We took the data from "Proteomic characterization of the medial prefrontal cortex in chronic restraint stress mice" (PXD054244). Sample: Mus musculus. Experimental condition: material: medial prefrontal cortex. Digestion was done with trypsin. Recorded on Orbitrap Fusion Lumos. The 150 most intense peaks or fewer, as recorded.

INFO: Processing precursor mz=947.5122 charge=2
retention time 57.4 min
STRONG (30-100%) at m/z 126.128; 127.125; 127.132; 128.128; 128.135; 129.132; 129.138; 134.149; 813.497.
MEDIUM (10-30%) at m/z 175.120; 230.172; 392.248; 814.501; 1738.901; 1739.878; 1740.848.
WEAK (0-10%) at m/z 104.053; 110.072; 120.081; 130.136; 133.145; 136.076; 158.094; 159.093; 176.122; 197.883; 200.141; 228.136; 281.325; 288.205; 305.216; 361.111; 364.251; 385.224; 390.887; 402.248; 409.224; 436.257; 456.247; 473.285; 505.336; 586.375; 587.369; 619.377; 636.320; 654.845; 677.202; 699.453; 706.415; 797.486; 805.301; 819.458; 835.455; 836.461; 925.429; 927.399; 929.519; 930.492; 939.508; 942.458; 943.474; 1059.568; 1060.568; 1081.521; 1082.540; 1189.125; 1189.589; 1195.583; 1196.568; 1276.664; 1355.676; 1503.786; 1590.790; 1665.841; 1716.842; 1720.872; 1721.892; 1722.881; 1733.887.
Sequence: (tmtpro)-SLNSEMDNILANLR, probability 99%
Modifications: a TMTpro tag on the N-terminus | Formula: C73[13C]7H137N21[15N]2O27S | Theoretical neutral mass: 1892.9951 Da | Bond coverage: 12 of 13 | Protein: Trifunctional enzyme subunit alpha, mitochondrial (Hadha, Q8BMS1) | Location: 647-660
Assignments: 129.132 = reporter; 127.132 = reporter; 128.128 = reporter; 134.149 = reporter; 128.135 = reporter; 129.138 = reporter; 127.125 = reporter; 126.128 = reporter; 813.497 = y7; 814.501 = y7 13C; 175.120 = y1; 392.248 = b1; 835.455 = b5; 130.136 = reporter; 288.205 = y2; 305.216 = intact tag; 1081.521 = b7; 473.285 = y4; 176.122 = y1 13C; 1059.568 = y9; 699.453 = y6; 158.094 = y1-NH3; 133.145 = reporter; 364.251 = a1; 402.248 = y3; 586.375 = y5; 619.377 = b3; 706.415 = b4; 104.053 = immonium M; 385.224 = y3-NH3; 505.336 = b2; 456.247 = int. DNIL; 836.461 = b5 13C